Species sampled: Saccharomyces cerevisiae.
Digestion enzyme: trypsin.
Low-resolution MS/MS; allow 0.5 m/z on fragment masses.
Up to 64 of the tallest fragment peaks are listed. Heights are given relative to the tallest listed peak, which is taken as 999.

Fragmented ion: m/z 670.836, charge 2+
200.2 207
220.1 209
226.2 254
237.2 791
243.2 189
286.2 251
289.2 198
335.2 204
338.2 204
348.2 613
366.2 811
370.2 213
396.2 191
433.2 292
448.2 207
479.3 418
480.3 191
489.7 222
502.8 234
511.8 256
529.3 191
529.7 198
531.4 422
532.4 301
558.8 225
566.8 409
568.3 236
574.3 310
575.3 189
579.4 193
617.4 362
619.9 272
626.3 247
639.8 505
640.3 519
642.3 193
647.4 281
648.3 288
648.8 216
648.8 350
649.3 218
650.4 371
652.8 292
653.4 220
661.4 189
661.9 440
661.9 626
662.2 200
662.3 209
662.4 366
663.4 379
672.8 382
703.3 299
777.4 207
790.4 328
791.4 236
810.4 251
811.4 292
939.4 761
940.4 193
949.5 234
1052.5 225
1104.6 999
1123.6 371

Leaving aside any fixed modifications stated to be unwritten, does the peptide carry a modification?
No modification to report.

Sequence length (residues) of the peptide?
Peptide length = 12 residues.

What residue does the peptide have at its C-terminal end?
A (alanine).

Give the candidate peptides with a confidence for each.
HVEITDDEIAKA (99%)

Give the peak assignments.
y2-H2O 200.2 | b2 237.2 | y3 289.2 | a3 338.2 | b3-H2O or b6(2+) 348.2 | b3 366.2 | b4 479.3 | y5 531.4 | parent-H2O(2+) 661.9 | b7 810.4 | b8 939.4 | b8 isotope 940.4 | b9 1052.5 | y10 1104.6 | b10 1123.6

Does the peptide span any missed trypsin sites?
The enzyme failed to cut after K11, giving a count of 1.

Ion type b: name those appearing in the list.
b2, b3, b4, b7, b8, b9 and b10.

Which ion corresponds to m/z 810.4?
mz=810.4; ion=b7; description=the first 7 residues (HVEITDD), charge 1+